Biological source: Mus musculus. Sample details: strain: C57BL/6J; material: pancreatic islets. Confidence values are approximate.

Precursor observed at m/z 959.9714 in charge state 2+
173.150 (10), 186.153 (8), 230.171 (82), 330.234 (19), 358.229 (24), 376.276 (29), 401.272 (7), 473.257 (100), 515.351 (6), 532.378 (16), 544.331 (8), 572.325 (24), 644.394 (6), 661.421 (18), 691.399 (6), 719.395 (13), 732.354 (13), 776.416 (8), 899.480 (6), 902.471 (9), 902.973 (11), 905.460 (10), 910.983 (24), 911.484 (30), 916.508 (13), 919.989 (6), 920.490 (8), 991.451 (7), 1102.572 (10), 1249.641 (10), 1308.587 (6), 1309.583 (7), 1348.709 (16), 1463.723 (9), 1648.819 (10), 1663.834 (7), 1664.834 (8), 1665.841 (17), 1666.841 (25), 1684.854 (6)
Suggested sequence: [TMT6plex]-QDVFGEGS[Phospho]EERK[TMT6plex]
Probability: 99%
Monoisotopic mass: 1917.9239 Da | Mass error: +2.3 ppm | Matched intensity: 74% | Bonds covered: 9 of 11 | Residues whose order the peaks leave open: G7-E9
Assignments:
  230.171 intact tag
  330.234 a1
  358.229 b1
  376.276 y1
  473.257 b2
  515.351 y2-NH3
  532.378 y2
  544.331 a3
  572.325 b3
  644.394 y3-NH3
  661.421 y3
  691.399 a4
  719.395 b4
  776.416 b5
  905.460 b6
  910.983 parent-H3PO4++
  911.484 parent-H3PO4++ iso1
  916.508 y6-H3PO4
  1102.572 y8-H3PO4
  1249.641 y9-H3PO4
  1348.709 y10-H3PO4
  1463.723 y11-H3PO4